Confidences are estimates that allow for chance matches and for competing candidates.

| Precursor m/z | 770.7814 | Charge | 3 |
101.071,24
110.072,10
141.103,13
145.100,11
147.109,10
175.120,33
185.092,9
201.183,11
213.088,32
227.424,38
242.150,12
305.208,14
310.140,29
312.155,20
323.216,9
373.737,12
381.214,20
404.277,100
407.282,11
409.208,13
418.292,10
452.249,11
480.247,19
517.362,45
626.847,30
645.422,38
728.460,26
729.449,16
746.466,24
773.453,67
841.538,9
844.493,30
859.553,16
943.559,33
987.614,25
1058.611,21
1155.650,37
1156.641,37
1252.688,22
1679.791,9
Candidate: (+304.21)-VIQTLQAPPDVAPTSITVR [99%]
Molecular formula: C96[13C]7H176N27[15N]O31
Calculated monoisotopic mass: 2309.3262 Da
Matched intensity: 74%
Backbone bonds with an ion: 12 of 18
Observed mass: 2309.322 Da
Order not fixed by the main ion series: P9-D10, P13-V18
Peaks accounted for:
* 101.071 = Q immonium
* 175.120 = y1+
* 185.092 = int(PD-CO)
* 213.088 = int(PD)
* 242.150 = int(IQ)
* 310.140 = int(PPD)
* 312.155 = int(PDV)
* 404.277 = b1+
* 409.208 = int(PPDV)
* 480.247 = int(PPDVA)
* 517.362 = b2+
* 626.847 = y12++
* 645.422 = b3+
* 728.460 = b4-H2O+
* 729.449 = b4-NH3+
* 746.466 = b4+
* 773.453 = y7+
* 841.538 = b5-H2O+
* 844.493 = y8+
* 859.553 = b5+
* 943.559 = y9+
* 987.614 = b6+
* 1155.650 = y11+
* 1252.688 = y12+

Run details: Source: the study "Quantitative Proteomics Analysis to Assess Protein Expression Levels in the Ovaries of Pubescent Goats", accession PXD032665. Species sampled: Capra hircus. Sample details: strain: Anhui white goat; material: ovary; itraq mix: prepubertal and pubertal ovaries. Proteolytic enzyme: trypsin. These spectra were measured on Q Exactive HF.